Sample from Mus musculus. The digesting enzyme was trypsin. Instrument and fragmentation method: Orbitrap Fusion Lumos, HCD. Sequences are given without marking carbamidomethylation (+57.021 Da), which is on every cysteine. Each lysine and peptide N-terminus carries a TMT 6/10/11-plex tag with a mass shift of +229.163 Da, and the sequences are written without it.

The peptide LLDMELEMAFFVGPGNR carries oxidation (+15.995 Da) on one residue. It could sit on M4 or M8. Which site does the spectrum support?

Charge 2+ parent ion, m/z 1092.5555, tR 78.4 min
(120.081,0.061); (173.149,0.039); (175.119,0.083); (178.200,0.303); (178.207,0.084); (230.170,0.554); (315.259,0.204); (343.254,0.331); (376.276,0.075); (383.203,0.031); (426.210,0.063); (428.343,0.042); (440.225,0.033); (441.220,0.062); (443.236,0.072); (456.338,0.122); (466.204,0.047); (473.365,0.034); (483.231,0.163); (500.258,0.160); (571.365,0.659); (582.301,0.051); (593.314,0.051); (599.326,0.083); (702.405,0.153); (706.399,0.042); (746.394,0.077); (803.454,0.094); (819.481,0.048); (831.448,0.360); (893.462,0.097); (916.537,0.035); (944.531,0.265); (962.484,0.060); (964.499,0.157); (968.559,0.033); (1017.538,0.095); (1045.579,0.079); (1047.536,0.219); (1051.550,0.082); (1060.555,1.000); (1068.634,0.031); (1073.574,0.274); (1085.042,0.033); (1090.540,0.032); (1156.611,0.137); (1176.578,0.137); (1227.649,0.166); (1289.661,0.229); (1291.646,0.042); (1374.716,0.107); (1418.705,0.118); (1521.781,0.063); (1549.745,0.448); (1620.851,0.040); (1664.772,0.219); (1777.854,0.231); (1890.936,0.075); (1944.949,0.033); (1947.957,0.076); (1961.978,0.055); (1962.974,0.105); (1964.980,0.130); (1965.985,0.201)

With the modification on M8 there is a fit to b5 at 831.448, b6 at 944.531 and b7 at 1073.574; with it on M4 there is not. The answer is M8, corresponding to LLDMELEM[Oxidation]AFFVGPGNR.

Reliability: 99%
Peak assignments: 175.119: y1 +R, 443.236: y4 +PGN, 500.258: y5 +G, 599.326: y6 +V, 746.394: y7 +F, 893.462: y8 +F, 964.499: y9 +A, 343.254: b1 +L, 456.338: b2 +L, 571.365: b3 +D, 702.405: b4 +M, 831.448: b5 +E, 944.531: b6 +L, 1073.574: b7 +E, 1291.646: b9 +M[Oxidation]A, 426.210: y4-NH3, 483.231: y5-NH3, 582.301: y6-NH3, 1047.536: y10-CH4SO, 1176.578: y11-CH4SO, 1289.661: y12-CH4SO, 1418.705: y13-CH4SO, 1549.745: y14-CH4SO, 1664.772: y15-CH4SO, 1777.854: y16-CH4SO, 1156.611: b8-CH4SO, 1227.649: b9-CH4SO, 1374.716: b10-CH4SO, 1521.781: b11-CH4SO, 1620.851: b12-CH4SO, 315.259: a1, 428.343: a2, 803.454: a5, 916.537: a6, 1045.579: a7, 1060.555: precursor-CH4SO 2+, 120.081: immonium F, 230.170: intact tag